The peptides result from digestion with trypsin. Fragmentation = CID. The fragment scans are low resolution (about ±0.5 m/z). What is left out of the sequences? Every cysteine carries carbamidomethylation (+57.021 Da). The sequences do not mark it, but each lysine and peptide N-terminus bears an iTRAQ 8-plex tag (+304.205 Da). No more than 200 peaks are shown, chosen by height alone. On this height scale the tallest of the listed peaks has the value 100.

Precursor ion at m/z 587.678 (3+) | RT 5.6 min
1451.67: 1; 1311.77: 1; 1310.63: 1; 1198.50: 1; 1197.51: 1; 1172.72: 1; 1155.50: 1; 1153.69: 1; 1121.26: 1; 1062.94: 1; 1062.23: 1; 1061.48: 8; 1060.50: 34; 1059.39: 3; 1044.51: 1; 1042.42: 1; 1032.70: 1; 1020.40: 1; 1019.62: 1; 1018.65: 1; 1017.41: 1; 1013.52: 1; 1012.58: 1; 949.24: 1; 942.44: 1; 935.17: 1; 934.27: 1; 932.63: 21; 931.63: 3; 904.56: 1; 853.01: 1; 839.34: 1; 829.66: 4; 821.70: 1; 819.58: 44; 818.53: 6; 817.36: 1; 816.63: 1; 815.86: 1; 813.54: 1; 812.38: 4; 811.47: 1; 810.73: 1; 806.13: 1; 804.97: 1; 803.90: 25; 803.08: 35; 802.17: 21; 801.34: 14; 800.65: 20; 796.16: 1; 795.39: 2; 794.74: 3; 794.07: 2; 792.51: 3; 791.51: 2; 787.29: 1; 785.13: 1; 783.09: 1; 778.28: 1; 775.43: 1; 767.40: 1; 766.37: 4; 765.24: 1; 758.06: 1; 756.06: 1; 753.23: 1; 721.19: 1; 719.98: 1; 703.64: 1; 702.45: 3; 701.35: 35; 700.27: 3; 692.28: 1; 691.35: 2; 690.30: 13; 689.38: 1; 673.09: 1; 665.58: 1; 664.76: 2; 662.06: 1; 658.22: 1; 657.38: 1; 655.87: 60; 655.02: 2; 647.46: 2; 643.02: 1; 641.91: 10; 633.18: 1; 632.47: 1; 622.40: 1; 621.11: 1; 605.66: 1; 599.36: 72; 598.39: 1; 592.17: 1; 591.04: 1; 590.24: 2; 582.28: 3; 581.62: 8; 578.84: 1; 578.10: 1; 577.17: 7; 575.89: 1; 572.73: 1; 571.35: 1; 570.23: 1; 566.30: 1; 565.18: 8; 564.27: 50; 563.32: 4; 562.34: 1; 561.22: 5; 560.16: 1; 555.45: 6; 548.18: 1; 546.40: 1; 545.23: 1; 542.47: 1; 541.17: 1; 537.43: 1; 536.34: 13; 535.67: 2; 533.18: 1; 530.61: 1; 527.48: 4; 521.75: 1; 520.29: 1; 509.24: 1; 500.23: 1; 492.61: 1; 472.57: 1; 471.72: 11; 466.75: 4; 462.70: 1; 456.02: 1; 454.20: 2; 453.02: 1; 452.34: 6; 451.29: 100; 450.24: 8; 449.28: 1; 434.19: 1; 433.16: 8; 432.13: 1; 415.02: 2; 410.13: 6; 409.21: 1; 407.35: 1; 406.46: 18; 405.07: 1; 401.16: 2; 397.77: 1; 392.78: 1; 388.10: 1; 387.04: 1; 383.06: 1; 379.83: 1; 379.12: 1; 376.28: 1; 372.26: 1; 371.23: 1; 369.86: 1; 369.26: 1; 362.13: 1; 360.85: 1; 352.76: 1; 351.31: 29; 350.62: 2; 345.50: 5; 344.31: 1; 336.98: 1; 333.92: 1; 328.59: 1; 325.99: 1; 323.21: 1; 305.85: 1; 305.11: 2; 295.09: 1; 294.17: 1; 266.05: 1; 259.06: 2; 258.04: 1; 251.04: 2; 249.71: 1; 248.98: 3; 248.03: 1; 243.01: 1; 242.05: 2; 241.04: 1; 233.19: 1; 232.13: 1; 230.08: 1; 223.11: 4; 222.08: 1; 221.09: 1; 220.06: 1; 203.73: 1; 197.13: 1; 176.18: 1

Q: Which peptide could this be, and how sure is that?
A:
* QQEEIQHIK	99%

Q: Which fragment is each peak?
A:
  351.31 y3++
  406.46 y4-H2O++ or y4-NH3++
  410.13 b4++
  433.16 b1+
  434.19 b1+ M+1
  451.29 y1+
  452.34 y1+ M+1
  466.75 b5++
  471.72 y5++
  536.34 y6++
  561.22 b2+
  562.34 b2+ M+1
  564.27 y2+
  565.18 y2+ M+1
  581.62 precursor-H2O+++
  599.36 b7++
  655.87 b8++
  664.76 y8++
  690.30 b3+
  691.35 b3+ M+1
  701.35 y3+
  702.45 y3+ M+1
  801.34 b4-H2O+
  932.63 b5+
  1060.50 b6+
  1061.48 b6+ M+1

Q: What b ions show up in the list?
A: b1, b2, b3, b4, b5, b6, b7 and b8.

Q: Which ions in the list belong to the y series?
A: y1, y2, y3, y5, y6 and y8.

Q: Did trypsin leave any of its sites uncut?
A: None.